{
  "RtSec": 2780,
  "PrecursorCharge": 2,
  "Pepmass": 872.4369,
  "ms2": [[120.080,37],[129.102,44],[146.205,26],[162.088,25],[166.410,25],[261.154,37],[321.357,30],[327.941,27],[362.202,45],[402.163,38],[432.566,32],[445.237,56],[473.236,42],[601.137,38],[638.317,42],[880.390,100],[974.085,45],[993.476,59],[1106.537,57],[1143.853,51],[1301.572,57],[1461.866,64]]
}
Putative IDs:
- SQE[Carbamidomethyl]HNNLLIFETNK (confidence 0.20)
- [Carbamidomethyl]-SQEHNNLLIFETNK (confidence 0.15)
- SQEH[Carbamidomethyl]NNLLIFETNK (confidence 0.05)
Annotation, assuming the first: 880.390 (b7); 993.476 (b8); 362.202 (y3); 129.102 (y1-H2O); 638.317 (y5); 473.236 (y4-H2O); 402.163 (b3); 120.080 (Imm-F); 261.154 (y2)

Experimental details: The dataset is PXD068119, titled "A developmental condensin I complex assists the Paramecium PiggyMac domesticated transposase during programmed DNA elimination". The sample analysed here came from Paramecium tetraurelia. Peptides were produced with trypsin as the protease. Data were collected on timsTOF Pro 2.